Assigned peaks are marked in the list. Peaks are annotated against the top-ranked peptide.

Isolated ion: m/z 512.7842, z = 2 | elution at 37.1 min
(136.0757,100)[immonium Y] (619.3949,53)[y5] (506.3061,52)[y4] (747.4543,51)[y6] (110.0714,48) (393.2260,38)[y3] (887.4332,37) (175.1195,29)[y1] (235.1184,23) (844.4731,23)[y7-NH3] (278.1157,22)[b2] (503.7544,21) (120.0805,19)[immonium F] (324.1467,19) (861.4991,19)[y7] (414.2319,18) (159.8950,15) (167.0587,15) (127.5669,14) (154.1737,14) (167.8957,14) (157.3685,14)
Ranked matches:
1. YNQILAFR | 99%
Modifications: none; Chemical formula: C48H73N13O12; Calculated mass: 1023.5502 Da; Mass error: +3.6 ppm; Intensity explained: 62%; Cleavages seen: 6 of 7; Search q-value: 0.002; Source protein: DNA cross-link repair 1A protein (DCLRE1A, Q6PJP8); Position in protein: 953-960; Order taken from the database: A6-F7

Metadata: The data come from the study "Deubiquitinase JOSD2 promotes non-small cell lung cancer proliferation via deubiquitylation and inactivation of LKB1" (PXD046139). The sample under study is from Homo sapiens. Conditions of this sample: material: cell lysate affinity pull-down. Cleavage enzyme: trypsin. MS/MS on Q Exactive Plus, fragmentation by HCD.